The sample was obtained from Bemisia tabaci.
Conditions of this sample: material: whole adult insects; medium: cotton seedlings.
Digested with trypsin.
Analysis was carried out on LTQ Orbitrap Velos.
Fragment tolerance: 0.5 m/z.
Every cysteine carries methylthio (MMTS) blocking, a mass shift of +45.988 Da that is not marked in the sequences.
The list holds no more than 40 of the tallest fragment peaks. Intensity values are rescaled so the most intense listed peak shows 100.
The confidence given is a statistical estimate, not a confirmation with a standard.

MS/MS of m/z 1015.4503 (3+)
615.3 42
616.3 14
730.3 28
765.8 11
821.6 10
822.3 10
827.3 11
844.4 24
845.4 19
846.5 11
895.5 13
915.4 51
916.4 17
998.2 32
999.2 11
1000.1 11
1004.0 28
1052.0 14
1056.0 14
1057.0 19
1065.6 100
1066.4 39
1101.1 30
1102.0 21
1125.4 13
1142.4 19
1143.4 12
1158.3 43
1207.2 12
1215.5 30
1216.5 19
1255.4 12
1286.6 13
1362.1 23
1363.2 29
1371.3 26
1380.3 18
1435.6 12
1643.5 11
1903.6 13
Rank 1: QDFEENGSMENVCLFLNLANDPTIER
Est. probability: 90%
Chemical formula: C128H198N34O46S3
Error: -2.3 ppm
Explained intensity: 65%
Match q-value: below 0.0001
From protein: Vacuolar proton pump subunit B (BEMITA_LOCUS14145, A0A7S5HG76)
Residues: 232-257
Taxon: Bemisia tabaci
Order not shown by the fragments: Q1-M9, E10-V12, N17-L18, P22-I24
Fragment assignments: 615.3 [y5]; 730.3 [y6]; 844.4 [y7]; 915.4 [y8]; 1142.4 [y10]; 1004.0 [y17 2+]; 1380.3 [b12]; 765.8 [b13 2+]; 821.6 [b14 2+]; 895.5 [b15 2+]; 1065.6 [b18 2+]; 1101.1 [b19 2+]; 1158.3 [b20 2+]; 1215.5 [b21 2+]; 1371.3 [b24 2+]; 1435.6 [b25 2+]; 827.3 [y7-NH3]; 1000.1 [b17-H2O 2+]; 1362.1 [b24-H2O 2+]; 616.3 [y5 M+1]; 916.4 [y8 M+1]; 1143.4 [y10 M+1]